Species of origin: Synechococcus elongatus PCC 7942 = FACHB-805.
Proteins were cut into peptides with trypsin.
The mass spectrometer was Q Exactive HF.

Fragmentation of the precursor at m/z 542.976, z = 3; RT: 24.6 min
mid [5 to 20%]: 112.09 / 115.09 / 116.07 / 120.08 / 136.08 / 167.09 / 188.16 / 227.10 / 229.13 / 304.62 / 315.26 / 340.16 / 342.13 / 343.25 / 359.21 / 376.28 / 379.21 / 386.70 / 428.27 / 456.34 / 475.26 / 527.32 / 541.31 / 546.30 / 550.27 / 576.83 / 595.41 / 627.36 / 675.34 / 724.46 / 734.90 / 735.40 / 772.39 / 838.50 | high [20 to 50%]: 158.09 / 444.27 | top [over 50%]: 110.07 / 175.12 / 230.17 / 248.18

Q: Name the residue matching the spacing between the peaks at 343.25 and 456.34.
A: With a residue mass of 113.08, leucine or isoleucine (L/I) matches the gap of 113.09.

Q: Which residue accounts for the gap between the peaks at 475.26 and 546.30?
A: The gap equals 71.04 and corresponds to alanine (A), which has a residue mass of 71.04.

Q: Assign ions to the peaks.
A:
175.12: y1
475.26: y4
546.30: y5
675.34: y6
772.39: y7
386.70: y7++
343.25: b1
456.34: b2
428.27: b5++
541.31: b7++
576.83: b8++
627.36: b9++
158.09: y1-NH3
229.13: y2-NH3
595.41: b3-NH3
724.46: b4-NH3
838.50: b5-NH3
315.26: a1
112.09: imm R-NH3
230.17: intact tag

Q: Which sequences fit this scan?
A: (tmt)-LLRENPEATQAR
Confidence: firm
Competing matches: none